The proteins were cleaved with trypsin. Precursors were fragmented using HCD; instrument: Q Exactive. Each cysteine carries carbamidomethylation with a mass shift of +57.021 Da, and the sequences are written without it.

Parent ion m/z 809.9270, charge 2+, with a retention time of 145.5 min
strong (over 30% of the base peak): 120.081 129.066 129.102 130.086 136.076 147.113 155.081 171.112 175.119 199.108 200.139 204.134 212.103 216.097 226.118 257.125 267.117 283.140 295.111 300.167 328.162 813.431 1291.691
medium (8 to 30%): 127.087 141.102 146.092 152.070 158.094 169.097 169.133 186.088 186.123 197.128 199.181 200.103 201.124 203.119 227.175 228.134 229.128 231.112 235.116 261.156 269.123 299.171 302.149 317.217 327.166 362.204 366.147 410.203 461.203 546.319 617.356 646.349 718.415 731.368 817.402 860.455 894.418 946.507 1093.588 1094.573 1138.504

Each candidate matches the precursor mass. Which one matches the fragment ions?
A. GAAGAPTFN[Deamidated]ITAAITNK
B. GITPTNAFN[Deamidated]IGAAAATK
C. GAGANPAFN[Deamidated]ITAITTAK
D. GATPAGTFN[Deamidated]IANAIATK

GAAGAPTFN[Deamidated]ITAAITNK, choice A.

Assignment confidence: 0.95
Labelled peaks: 147.113: y1, 261.156: y2, 362.204: y3, 617.356: y6, 718.415: y7, 1093.588: y10, 1291.691: y12, 646.349: y12 2+, 129.066: b2, 200.103: b3, 257.125: b4, 328.162: b5, 129.102: y1-H2O, 130.086: y1-NH3, 229.128: a4, 300.167: a5, 226.118: int GAP, 327.166: int GAPT, 461.203: int PTFN[Deamidated], 120.081: immonium F